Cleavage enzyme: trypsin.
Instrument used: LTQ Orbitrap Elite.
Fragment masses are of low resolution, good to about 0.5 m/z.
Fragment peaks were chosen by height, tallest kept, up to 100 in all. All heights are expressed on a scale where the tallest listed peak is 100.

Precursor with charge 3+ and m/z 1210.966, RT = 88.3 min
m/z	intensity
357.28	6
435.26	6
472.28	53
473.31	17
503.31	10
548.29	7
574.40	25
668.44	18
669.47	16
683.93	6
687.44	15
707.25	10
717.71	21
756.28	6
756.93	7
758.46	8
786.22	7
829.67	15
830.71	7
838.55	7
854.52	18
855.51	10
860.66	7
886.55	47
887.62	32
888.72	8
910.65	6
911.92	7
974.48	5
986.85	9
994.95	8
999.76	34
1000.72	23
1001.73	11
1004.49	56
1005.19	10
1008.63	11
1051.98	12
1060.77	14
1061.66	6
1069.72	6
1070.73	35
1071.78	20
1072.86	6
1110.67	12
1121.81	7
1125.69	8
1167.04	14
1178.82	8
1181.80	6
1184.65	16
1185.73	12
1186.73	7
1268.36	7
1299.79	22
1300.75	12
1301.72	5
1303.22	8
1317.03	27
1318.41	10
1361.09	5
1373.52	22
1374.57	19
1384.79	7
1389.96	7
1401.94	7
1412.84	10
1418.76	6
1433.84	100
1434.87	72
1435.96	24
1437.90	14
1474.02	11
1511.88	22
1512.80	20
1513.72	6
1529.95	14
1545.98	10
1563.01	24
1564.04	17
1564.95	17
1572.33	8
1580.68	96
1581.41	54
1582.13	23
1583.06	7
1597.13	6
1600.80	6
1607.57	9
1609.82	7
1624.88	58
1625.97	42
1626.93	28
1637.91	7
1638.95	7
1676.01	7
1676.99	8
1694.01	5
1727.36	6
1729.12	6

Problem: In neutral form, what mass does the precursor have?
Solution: 3629.876 Da = 3 × (m/z − 1.00728).

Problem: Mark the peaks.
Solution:
y5	503.31
y6	574.40
y7	687.44
y8	758.46
y10	886.55
y11	999.76
y12	1070.73
y15	1433.84
y15^2	717.71
y16	1563.01
y17	1676.01
y17^2	838.55
y20^2	1004.49
y21^2	1060.77
y23^2	1167.04
y30^2	1580.68
y31^2	1637.91
b3	357.28
b4	472.28
b6	668.44
b7	854.52
b9	1069.72
b10	1184.65
b11	1299.79
b12	1412.84
b13	1511.88
b14	1624.88
b23^2	1317.03
b24^2	1373.52
b25^2	1401.94
y16-17	1545.98
y9 or y17-18^2	829.67
b4 M+1	473.31
b7 M+1	855.51
y10 M+1	887.62
y11 M+1	1000.72
y12 M+1	1071.78
b10 M+1	1185.73
b11 M+1	1300.75
y15 M+1	1434.87
b13 M+1	1512.80
y16 M+1	1564.04
b14 M+1	1625.97
y17 M+1	1676.99

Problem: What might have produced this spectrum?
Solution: RAEDPVWSQDDIVLPSFLEPEHAIGAAIASLGAR
Match confidence: 90%

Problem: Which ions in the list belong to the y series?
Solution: y5, y6, y7, y8, y10, y11, y12, y15, y16, y17, y20, y21, y23, y30 and y31.